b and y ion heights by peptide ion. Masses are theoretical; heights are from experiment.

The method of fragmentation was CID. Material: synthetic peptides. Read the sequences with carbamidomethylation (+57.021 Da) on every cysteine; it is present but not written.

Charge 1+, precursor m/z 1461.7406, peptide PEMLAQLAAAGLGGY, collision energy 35
409.208 : 1 <y4>
466.230 : 2 <y5>
471.227 : 6 <b4>
537.267 : 2 <y6>
542.264 : 11 <b5>
608.304 : 5 <y7>
670.323 : 23 <b6>
679.341 : 4 <y8>
783.407 : 31 <b7>
792.425 : 8 <y9>
854.444 : 44 <b8>
920.484 : 7 <y10>
925.481 : 66 <b9>
991.521 : 4 <y11>
996.518 : 92 <b10>
1053.540 : 64 <b11>
1104.605 : 2 <y12>
1166.624 : 100 <b12>
1223.645 : 51 <b13>
1235.645 : 3 <y13>
1280.667 : 38 <b14>
1364.688 : 1 <y14>

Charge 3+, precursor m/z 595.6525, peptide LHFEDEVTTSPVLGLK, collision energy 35
251.150 : 4 <b2>
260.197 : 1 <y2>
264.134 : 1 <b4++>
265.189 : 1 <y5++>
313.715 : 10 <y6++>
317.218 : 5 <y3>
321.648 : 1 <b5++>
357.231 : 6 <y7++>
386.169 : 2 <b6++>
407.755 : 10 <y8++>
430.302 : 7 <y4>
435.703 : 25 <b7++>
458.279 : 35 <y9++>
486.227 : 41 <b8++>
507.813 : 4 <y10++>
527.261 : 2 <b4>
529.371 : 6 <y5>
536.751 : 15 <b9++>
580.267 : 54 <b10++>
626.424 : 100 <y6>
628.793 : 4 <b11++>
642.288 : 5 <b5>
678.328 : 8 <b12++>
713.456 : 46 <y7>
734.870 : 8 <b13++>
763.380 : 5 <b14++>
767.904 : 1 <y14++>
771.331 : 20 <b6>
814.503 : 37 <y8>
836.433 : 1 <y15++>
870.399 : 34 <b7>
915.551 : 27 <y9>
971.447 : 10 <b8>
1014.619 : 1 <y10>
1072.495 : 1 <b9>
1159.527 : 2 <b10>

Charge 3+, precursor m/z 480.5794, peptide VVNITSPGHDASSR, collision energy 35
175.095 : 1 <y3++>
175.119 : 1 <y1>
199.144 : 14 <b2>
262.151 : 1 <y2>
268.127 : 1 <y5++>
313.187 : 9 <b3>
336.657 : 1 <y6++>
349.183 : 1 <y3>
365.167 : 1 <y7++>
413.694 : 9 <y8++>
420.220 : 1 <y4>
426.271 : 10 <b4>
453.246 : 1 <b9++>
457.210 : 17 <y9++>
507.734 : 57 <y10++>
527.319 : 3 <b5>
535.247 : 1 <y5>
546.278 : 1 <b11++>
564.276 : 18 <y11++>
589.794 : 1 <b12++>
614.351 : 1 <b6>
621.297 : 100 <y12++>
633.310 : 1 <b13++>
670.831 : 6 <y13++>
711.404 : 1 <b7>
729.327 : 1 <y7>
768.425 : 1 <b8>
826.380 : 1 <y8>
913.412 : 1 <y9>
1014.460 : 1 <y10>

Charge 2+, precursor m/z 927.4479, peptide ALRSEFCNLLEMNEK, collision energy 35
276.155 : 2 <y2>
341.230 : 7 <b3>
390.198 : 14 <y3>
428.262 : 5 <b4>
521.239 : 38 <y4>
546.269 : 9 <b9++>
557.304 : 19 <b5>
575.765 : 3 <y9++>
602.811 : 4 <b10++>
649.299 : 3 <y10++>
650.281 : 39 <y5>
667.332 : 10 <b11++>
704.373 : 16 <b6>
713.821 : 2 <y11++>
757.337 : 9 <y12++>
763.365 : 29 <y6>
789.874 : 3 <b13++>
835.387 : 11 <y13++>
854.395 : 29 <b14++>
864.403 : 17 <b7>
876.450 : 13 <y7>
978.446 : 21 <b8>
990.492 : 9 <y8>
1091.530 : 50 <b9>
1150.523 : 9 <y9>
1204.614 : 100 <b10>
1297.592 : 16 <y10>
1333.657 : 96 <b11>
1426.634 : 3 <y11>
1464.697 : 35 <b12>
1513.666 : 10 <y12>
1578.740 : 21 <b13>
1669.767 : 1 <y13>
1707.783 : 21 <b14>

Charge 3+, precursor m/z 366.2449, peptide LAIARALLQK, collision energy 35
138.089 : 1 <y2++>
147.113 : 1 <y1>
185.128 : 22 <b2>
194.631 : 1 <y3++>
251.173 : 1 <y4++>
263.179 : 1 <b5++>
275.171 : 1 <y2>
298.213 : 1 <b3>
355.240 : 1 <b7++>
388.255 : 2 <y3>
400.261 : 15 <y7++>
411.782 : 1 <b8++>
456.803 : 100 <y8++>
475.811 : 1 <b9++>
492.322 : 53 <y9++>
501.340 : 1 <y4>
525.351 : 1 <b5>
572.377 : 1 <y5>
596.388 : 1 <b6>
709.472 : 1 <b7>
822.556 : 1 <b8>

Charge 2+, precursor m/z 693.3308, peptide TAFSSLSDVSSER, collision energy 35
304.162 : 4 <y2>
320.160 : 9 <b3>
346.664 : 1 <y6++>
390.180 : 3 <y7++>
391.194 : 26 <y3>
407.193 : 7 <b4>
478.226 : 52 <y4>
490.238 : 1 <y9++>
494.225 : 7 <b5>
577.294 : 27 <y5>
607.288 : 99 <y11++>
607.309 : 99 <b6>
642.807 : 5 <y12++>
779.353 : 100 <y7>
809.368 : 11 <b8>
892.437 : 34 <y8>
908.436 : 22 <b9>
979.469 : 27 <y9>
995.468 : 16 <b10>
1066.501 : 38 <y10>
1082.500 : 3 <b11>
1211.543 : 4 <b12>
1213.570 : 14 <y11>
1284.607 : 1 <y12>

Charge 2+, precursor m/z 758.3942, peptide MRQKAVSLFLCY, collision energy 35
288.149 : 8 <b2>
342.112 : 63 <y2>
357.708 : 1 <b6++>
401.224 : 1 <b7++>
416.207 : 3 <b3>
455.196 : 18 <y3>
457.766 : 4 <b8++>
531.300 : 7 <b9++>
544.302 : 24 <b4>
587.842 : 17 <b10++>
602.264 : 29 <y4>
615.340 : 16 <b5>
667.857 : 76 <b11++>
692.874 : 5 <y11++>
714.408 : 100 <b6>
715.348 : 27 <y5>
801.440 : 12 <b7>
802.380 : 19 <y6>
901.449 : 12 <y7>
914.524 : 60 <b8>
972.486 : 4 <y8>
1061.592 : 63 <b9>
1100.581 : 3 <y9>
1174.677 : 88 <b10>
1228.639 : 2 <y10>
1334.707 : 2 <b11>